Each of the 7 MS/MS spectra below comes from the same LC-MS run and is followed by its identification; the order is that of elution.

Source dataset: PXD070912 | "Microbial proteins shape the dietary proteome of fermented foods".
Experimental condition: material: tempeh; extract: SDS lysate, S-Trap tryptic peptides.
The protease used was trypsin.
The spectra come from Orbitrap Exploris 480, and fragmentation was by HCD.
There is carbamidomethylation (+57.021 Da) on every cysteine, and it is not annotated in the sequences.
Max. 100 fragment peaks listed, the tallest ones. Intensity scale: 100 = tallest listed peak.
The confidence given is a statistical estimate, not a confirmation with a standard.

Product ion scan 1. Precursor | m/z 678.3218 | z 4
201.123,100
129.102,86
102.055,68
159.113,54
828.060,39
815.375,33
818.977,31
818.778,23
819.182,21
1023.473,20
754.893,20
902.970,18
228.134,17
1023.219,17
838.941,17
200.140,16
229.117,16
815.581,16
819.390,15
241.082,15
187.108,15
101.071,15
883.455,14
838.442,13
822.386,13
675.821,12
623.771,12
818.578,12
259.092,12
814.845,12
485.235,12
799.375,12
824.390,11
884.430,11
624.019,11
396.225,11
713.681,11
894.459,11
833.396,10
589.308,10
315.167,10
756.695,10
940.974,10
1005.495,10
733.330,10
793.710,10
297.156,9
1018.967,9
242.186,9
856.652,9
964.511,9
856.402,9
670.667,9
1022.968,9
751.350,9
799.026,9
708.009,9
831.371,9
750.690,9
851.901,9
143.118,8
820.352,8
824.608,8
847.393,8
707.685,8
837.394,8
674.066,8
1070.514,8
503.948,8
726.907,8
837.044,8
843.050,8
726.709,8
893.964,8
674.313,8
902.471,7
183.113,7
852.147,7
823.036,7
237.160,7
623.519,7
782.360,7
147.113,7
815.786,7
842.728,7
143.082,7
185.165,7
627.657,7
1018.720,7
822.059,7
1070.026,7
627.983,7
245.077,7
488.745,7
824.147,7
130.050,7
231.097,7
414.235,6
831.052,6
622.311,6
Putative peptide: DISATKTHDIYDSATDNNNNKTGSK
Probability correct: 0.90
Competing matches: n/a
Mods: none
Fragment matches: 129.102 = y1-18, 147.113 = y1, 201.123 = a2, 229.117 = b2, 485.235 = b9^2+, 488.745 = y9^2+, 674.066 = precursor-17^4+, 674.313 = precursor-17^4+ iso1, 675.821 = y13^2+, 733.330 = y14^2+, 751.350 = b14-17^2+, 799.026 = y22^3+, 814.845 = y15^2+, 828.060 = y23^3+, 837.394 = b8-17

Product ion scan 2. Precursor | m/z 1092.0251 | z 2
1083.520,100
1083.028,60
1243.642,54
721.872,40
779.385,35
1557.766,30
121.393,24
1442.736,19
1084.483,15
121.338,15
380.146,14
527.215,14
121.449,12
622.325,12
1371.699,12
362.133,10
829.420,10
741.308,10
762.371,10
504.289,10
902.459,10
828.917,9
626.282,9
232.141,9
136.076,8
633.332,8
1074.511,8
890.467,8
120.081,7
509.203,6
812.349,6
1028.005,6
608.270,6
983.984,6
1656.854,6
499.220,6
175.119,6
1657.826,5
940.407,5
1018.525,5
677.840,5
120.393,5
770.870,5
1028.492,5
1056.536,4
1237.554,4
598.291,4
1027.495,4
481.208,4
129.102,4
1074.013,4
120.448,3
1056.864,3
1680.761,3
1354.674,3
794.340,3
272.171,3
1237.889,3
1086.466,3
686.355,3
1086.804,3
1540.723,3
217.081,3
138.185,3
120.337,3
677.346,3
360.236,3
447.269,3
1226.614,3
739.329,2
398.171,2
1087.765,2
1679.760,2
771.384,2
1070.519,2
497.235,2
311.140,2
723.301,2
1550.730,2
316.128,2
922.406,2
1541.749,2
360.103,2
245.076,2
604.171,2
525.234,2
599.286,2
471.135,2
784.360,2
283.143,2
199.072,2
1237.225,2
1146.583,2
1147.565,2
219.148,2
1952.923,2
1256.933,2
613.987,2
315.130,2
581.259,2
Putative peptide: ESYFVDAQPQQKEEGSKGR
Probability correct: 0.99
Competing matches: n/a
Mods: none
Fragment matches: 120.081 = imm(F), 136.076 = imm(Y), 175.119 = y1, 199.072 = b2-18, 217.081 = b2, 232.141 = y2, 283.143 = int. YF-28, 311.140 = int. YF, 315.130 = int. DAQ, 360.236 = y3, 362.133 = b3-18, 380.146 = b3, 398.171 = int. SYF, 447.269 = y4, 499.220 = a4, 504.289 = y5, 509.203 = b4-18, 525.234 = int. YFVD, 527.215 = b4, 598.291 = a5, 608.270 = b5-18, 622.325 = y11^2+, 626.282 = b5, 633.332 = y6, 677.346 = y12-18^2+, 677.840 = y12-17^2+, 686.355 = y12^2+, 721.872 = y13^2+, 723.301 = b6-18, 741.308 = b6, 762.371 = y7, 770.870 = y14-17^2+, 779.385 = y14^2+, 794.340 = b7-18, 812.349 = b7, 828.917 = y15^2+, 829.420 = y15^2+ iso1, 890.467 = y8, 902.459 = y16^2+, 922.406 = b8-18, 940.407 = b8, 983.984 = y17^2+, 1018.525 = y9, 1027.495 = y18^2+, 1028.005 = y18^2+ iso1, 1083.028 = precursor-18^2+, 1083.520 = precursor-17^2+, 1146.583 = y10, 1226.614 = y11-17, 1243.642 = y11, 1354.674 = y12-17, 1371.699 = y12, 1442.736 = y13, 1540.723 = y14-17, 1550.730 = b13, 1557.766 = y14, 1679.760 = b14, 1680.761 = b14 iso1

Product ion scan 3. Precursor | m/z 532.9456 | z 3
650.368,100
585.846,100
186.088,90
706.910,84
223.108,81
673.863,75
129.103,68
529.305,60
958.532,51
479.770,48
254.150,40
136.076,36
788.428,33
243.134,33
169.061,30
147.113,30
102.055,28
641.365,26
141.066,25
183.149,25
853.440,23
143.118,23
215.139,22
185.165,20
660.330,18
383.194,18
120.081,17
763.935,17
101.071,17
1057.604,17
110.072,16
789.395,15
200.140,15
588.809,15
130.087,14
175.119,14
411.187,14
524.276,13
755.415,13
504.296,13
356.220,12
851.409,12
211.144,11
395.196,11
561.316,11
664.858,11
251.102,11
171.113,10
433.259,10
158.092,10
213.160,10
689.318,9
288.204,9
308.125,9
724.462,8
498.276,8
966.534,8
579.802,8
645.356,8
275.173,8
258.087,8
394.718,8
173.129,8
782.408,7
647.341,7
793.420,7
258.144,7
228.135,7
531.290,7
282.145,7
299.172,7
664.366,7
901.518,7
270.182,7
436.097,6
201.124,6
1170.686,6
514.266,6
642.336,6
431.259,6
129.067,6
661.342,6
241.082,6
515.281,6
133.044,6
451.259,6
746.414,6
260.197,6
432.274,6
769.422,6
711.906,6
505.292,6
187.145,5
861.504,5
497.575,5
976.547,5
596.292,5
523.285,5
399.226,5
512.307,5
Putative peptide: SYGLEADHTVHLVR
Probability correct: 0.90
Competing matches: n/a
Mods: none
Fragment matches: 102.055 = imm(E), 110.072 = imm(H), 136.076 = imm(Y), 158.092 = y1-17, 175.119 = y1, 223.108 = a2, 251.102 = b2, 308.125 = b3, 431.259 = y7^2+, 479.770 = y8-18^2+, 515.281 = y9-18^2+, 579.802 = y10-18^2+, 588.809 = y10^2+, 645.356 = y11^2+, 664.858 = y12-18^2+, 673.863 = y12^2+, 861.504 = y7, 958.532 = y8-18, 976.547 = y8

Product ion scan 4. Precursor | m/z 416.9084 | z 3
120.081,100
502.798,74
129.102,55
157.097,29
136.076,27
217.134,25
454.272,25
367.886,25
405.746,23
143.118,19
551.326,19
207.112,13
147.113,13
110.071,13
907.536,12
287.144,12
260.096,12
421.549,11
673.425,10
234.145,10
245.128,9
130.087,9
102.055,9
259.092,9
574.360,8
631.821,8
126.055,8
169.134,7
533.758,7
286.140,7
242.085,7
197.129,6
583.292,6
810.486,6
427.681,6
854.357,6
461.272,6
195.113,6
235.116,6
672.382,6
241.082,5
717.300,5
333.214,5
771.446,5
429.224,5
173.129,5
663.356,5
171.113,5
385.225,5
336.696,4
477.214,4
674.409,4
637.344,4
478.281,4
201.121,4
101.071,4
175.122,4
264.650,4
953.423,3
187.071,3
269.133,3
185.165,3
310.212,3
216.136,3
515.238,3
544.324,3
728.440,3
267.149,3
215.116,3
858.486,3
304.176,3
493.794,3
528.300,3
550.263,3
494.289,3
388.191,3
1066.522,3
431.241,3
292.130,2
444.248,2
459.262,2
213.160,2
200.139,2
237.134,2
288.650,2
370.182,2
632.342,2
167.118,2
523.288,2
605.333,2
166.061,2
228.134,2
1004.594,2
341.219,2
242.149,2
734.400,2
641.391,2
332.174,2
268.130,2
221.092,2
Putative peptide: FPPPHVIQVSK
Probability correct: 0.99
Competing matches: n/a
Mods: none
Fragment matches: 101.071 = imm(Q), 110.071 = imm(H), 120.081 = imm(F), 129.102 = y1-18, 130.087 = y1-17, 147.113 = y1, 167.118 = int. PP-28, 185.165 = int. VI-28, 195.113 = int. PP, 200.139 = int. QV-28, 213.160 = int. VI, 216.136 = y2-18, 217.134 = a2, 228.134 = int. QV, 234.145 = y2, 237.134 = int. HV, 242.149 = int. IQ, 245.128 = b2, 288.650 = b5^2+, 332.174 = int. PPH, 333.214 = y3, 341.219 = int. VIQ, 367.886 = y10^3+, 405.746 = y7^2+, 429.224 = int. PPPH, 431.241 = int. PPHV, 444.248 = y4-17, 454.272 = y8^2+, 461.272 = y4, 478.281 = int. HVIQ, 493.794 = y9-18^2+, 494.289 = y9-17^2+, 502.798 = y9^2+, 544.324 = int. PPHVI, 551.326 = y10^2+, 574.360 = y5, 672.382 = int. PPHVIQ, 673.425 = y6, 810.486 = y7, 907.536 = y8, 1004.594 = y9

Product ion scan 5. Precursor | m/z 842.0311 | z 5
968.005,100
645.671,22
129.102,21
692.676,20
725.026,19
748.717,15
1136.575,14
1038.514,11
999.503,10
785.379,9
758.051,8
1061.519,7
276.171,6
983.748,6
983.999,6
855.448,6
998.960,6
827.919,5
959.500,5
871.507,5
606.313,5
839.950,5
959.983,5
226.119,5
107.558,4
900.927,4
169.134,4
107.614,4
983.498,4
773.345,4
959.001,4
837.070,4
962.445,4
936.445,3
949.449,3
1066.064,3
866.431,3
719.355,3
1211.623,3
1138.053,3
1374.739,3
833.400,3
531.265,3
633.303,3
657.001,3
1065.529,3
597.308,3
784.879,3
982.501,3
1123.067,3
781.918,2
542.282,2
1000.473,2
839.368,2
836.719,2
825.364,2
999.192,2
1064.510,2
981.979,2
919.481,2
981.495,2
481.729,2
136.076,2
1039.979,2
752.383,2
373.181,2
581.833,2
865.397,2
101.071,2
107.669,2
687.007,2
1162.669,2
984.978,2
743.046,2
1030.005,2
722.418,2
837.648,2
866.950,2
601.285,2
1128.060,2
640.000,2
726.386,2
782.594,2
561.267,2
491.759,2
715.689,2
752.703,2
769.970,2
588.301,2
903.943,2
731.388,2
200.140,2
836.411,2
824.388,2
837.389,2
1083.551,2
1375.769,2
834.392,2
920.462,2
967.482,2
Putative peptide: KFPPQQQQTQPGKEHAMNPVPQFTSPDYKPSNKLQGK
Probability correct: 0.90
Competing matches: n/a
Mods: none
Fragment matches: 101.071 = imm(Q), 129.102 = y1-18, 136.076 = imm(Y), 226.119 = int. PQ, 276.171 = b2, 491.759 = b8^2+, 542.282 = b9^2+, 561.267 = int. PQFTS, 581.833 = y10^2+, 597.308 = b10-18^2+, 606.313 = b10^2+, 645.671 = y17^3+, 692.676 = b18^3+, 725.026 = b19^3+, 726.386 = b6, 731.388 = y13^2+, 758.051 = b20^3+, 781.918 = y14^2+, 855.448 = y15^2+, 871.507 = y8, 919.481 = y16^2+, 959.001 = y17-18^2+, 959.500 = y17-17^2+, 968.005 = y17^2+, 981.495 = b17^2+, 982.501 = b8, 999.192 = y27^3+, 1030.005 = b18-17^2+, 1038.514 = b18^2+, 1066.064 = y19^2+, 1083.551 = b9, 1123.067 = y20^2+, 1128.060 = b20-17^2+, 1136.575 = b20^2+, 1162.669 = y10, 1211.623 = b10, 1374.739 = y12

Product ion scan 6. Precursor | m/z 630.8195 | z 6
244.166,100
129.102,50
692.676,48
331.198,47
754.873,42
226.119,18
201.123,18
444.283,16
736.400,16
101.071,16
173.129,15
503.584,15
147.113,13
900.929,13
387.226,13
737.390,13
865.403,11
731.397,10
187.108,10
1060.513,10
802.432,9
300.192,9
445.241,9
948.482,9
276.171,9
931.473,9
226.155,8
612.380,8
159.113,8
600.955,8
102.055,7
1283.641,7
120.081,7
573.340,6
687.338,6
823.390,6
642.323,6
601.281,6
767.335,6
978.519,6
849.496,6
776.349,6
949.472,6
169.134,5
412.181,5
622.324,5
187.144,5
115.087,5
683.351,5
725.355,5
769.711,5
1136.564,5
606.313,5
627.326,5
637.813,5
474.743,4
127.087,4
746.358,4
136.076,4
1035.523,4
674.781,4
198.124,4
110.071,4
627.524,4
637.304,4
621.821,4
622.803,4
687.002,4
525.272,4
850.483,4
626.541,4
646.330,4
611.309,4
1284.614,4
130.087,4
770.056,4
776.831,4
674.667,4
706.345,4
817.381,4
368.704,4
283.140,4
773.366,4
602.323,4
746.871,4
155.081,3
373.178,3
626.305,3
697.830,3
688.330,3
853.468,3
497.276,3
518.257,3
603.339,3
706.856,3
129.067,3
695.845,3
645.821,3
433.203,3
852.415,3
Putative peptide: KFPPQQQQTQPGKEHAMNPVPQFTSPDYKPSNK
Probability correct: 0.90
Competing matches: n/a
Mods: none
Fragment matches: 101.071 = imm(Q), 102.055 = imm(E), 110.071 = imm(H), 120.081 = imm(F), 129.102 = y1-18, 130.087 = y1-17, 136.076 = imm(Y), 147.113 = y1, 276.171 = b2, 283.140 = int. QPG, 368.704 = y6^2+, 445.241 = y4, 474.743 = y8^2+, 503.584 = y13^3+, 518.257 = y9^2+, 573.340 = y5, 606.313 = b10^2+, 642.323 = y11^2+, 646.330 = b11-17^2+, 683.351 = b12^2+, 688.330 = int. PDYKPS, 692.676 = b18^3+, 697.830 = y12-17^2+, 706.345 = y12^2+, 736.400 = y6, 746.358 = y13-17^2+, 754.873 = y13^2+, 948.482 = y8, 1035.523 = y9, 1136.564 = y10, 1283.641 = y11

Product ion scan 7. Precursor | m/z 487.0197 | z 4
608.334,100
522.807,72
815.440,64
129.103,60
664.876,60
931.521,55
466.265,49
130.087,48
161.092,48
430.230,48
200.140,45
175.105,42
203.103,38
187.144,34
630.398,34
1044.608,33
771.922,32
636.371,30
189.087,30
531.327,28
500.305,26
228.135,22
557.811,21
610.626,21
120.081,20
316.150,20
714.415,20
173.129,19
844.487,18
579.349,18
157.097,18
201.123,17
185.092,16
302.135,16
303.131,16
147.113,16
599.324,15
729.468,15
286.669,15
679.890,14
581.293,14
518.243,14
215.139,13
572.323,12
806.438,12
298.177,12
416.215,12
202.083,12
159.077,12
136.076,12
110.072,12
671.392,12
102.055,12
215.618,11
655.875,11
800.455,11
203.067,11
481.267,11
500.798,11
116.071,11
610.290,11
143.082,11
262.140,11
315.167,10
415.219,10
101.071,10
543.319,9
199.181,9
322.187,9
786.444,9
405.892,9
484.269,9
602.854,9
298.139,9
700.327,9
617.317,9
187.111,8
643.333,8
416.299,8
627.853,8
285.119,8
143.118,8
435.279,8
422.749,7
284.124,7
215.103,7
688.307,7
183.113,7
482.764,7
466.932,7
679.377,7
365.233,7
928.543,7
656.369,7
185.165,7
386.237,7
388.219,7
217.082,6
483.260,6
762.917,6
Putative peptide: TTLSDVLTDAKEKLPADK
Probability correct: 0.99
Competing matches: n/a
Mods: none
Fragment matches: 102.055 = imm(E), 129.103 = y1-18, 130.087 = y1-17, 147.113 = y1, 175.105 = a2, 185.092 = b2-18, 203.103 = b2, 215.618 = y4^2+, 262.140 = y2, 284.124 = int. PAD, 298.177 = b3-18, 302.135 = int. SDV, 315.167 = y3-18, 316.150 = y3-17, 405.892 = y11^3+, 415.219 = int. LSDV, 416.215 = int. TDAK, 430.230 = y4, 482.764 = precursor-17^4+, 518.243 = b5, 543.319 = y5, 557.811 = y10^2+, 599.324 = y11-18^2+, 608.334 = y11^2+, 617.317 = b6, 655.875 = y12-18^2+, 656.369 = y12-17^2+, 664.876 = y12^2+, 714.415 = y13^2+, 762.917 = y14-18^2+, 771.922 = y14^2+, 800.455 = y7, 806.438 = y15-18^2+, 815.440 = y15^2+, 928.543 = y8